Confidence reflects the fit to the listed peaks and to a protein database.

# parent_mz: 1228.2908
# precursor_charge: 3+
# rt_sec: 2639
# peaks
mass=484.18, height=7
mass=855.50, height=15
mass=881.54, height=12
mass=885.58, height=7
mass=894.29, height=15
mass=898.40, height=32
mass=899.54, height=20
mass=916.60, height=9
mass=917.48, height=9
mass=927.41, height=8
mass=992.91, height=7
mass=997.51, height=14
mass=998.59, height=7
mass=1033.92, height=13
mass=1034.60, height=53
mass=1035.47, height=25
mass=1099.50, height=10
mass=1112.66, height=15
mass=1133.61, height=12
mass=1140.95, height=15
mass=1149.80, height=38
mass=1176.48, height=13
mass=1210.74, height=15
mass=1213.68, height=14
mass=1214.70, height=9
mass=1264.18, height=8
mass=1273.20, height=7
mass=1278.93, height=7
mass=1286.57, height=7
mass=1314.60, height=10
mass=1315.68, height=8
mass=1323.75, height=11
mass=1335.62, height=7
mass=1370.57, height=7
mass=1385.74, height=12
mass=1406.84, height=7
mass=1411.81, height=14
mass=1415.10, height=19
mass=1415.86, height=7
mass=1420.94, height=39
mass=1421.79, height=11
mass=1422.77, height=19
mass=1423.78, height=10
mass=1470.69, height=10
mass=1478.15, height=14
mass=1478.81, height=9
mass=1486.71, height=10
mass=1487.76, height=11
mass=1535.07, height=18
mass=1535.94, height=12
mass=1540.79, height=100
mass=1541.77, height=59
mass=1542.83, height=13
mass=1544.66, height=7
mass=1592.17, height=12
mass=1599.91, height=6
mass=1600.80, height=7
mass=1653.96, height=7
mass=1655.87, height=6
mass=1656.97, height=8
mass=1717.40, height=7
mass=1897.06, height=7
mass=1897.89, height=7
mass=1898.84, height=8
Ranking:
1) ASTLELNNPVVTHTAHTPVTLTATTDAASGNIYSSK 0.90
PTMs: none | Monoisotopic mass: 3681.8486 Da | Precursor error: +0.5 ppm | Backbone bonds with an ion: 12 of 35 | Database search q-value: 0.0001 | Protein match: Uncharacterized protein (Tb08.28A12.190, Q57WL3) | Location: 33-68 | Measured neutral mass: 3681.851 Da
Fragment annotation: 855.50 is y(8); 997.51 is y(10); 1112.66 is y(11); 1213.68 is y(12); 1314.60 is y(13); 1385.74 is y(14); 1486.71 is y(15); 1599.91 is y(16); 1897.06 is y(19); 1273.20 is y(25)++; 1420.94 is y(28)++; 1655.87 is y(32)++; 894.29 is b(17)++; 1099.50 is b(21)++; 1149.80 is b(22)++; 1286.57 is b(25)++; 1415.10 is b(28)++; 1264.18 is y(25)-H2O++; 1411.81 is y(28)-H2O++; 1033.92 is b(20)-H2O++; 1140.95 is b(22)-H2O++; 1535.07 is y(30)++ or b(31)-H2O++; 998.59 is y(10) isotope; 1214.70 is y(12) isotope; 1315.68 is y(13) isotope; 1487.76 is y(15) isotope; 1600.80 is y(16) isotope; 1897.89 is y(19) isotope

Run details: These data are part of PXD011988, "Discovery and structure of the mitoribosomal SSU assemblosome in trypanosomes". Sample origin: Trypanosoma brucei brucei TREU927. Sample conditions: strain: TREU927; material: affinity-purified mitoribosomal small subunit assembly intermediate. The digestion used trypsin. Run on LTQ Orbitrap Elite. Fragment m/z values are accurate only to about 0.5.